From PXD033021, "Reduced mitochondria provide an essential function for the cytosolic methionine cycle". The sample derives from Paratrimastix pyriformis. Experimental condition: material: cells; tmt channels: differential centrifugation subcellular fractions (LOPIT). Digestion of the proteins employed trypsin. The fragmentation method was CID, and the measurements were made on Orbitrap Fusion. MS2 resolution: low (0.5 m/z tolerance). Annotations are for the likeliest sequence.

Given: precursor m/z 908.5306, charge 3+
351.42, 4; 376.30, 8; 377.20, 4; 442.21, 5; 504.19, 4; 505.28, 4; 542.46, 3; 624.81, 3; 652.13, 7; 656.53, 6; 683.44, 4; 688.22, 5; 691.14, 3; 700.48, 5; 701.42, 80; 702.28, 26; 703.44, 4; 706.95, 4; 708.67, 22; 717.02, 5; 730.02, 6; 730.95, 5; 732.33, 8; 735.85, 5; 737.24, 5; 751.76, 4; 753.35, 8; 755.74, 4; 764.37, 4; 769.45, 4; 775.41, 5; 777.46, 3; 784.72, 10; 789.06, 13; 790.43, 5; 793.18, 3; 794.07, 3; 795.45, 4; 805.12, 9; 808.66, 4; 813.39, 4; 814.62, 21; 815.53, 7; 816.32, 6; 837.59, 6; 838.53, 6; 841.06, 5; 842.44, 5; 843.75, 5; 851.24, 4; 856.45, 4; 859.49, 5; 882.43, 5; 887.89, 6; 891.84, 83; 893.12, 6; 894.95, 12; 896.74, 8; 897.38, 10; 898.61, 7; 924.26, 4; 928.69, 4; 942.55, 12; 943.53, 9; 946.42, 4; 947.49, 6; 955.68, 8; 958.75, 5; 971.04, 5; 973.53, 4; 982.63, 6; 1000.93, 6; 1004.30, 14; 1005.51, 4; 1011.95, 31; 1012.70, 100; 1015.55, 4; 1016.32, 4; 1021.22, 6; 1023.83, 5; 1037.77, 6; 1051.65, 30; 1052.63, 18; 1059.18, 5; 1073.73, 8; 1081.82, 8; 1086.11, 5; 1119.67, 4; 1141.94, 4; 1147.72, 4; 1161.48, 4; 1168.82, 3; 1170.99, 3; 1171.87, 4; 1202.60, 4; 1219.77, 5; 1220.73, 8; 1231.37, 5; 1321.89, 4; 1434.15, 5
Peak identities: [(376.30, "y1"), (542.46, "b3"), (683.44, "y4-H2O"), (701.42, "y4"), (702.28, "y4 iso1"), (708.67, "b12-H2O²⁺"), (753.35, "y11²⁺ or b13²⁺"), (814.62, "y5"), (815.53, "y5 iso1"), (891.84, "b15²⁺"), (942.55, "y6"), (943.53, "y6 iso1"), (1011.95, "b17²⁺"), (1051.65, "b8"), (1052.63, "b8 iso1")]
Candidate sequences:
#1 [+229.1629]-ALQLEGPLPATLANYQLPVEK[+229.1629]: very high, 99%
Modifications: a TMT 6/10/11-plex tag on the N-terminus and a TMT 6/10/11-plex tag on K21 | Molecular formula: C120[13C]8H209N27[15N]2O35 | Source protein: Uncharacterized protein (PAPYR_6768, A0ABQ8UJ51) | Protein positions: 517-537 | Neutral mass: 2722.570 Da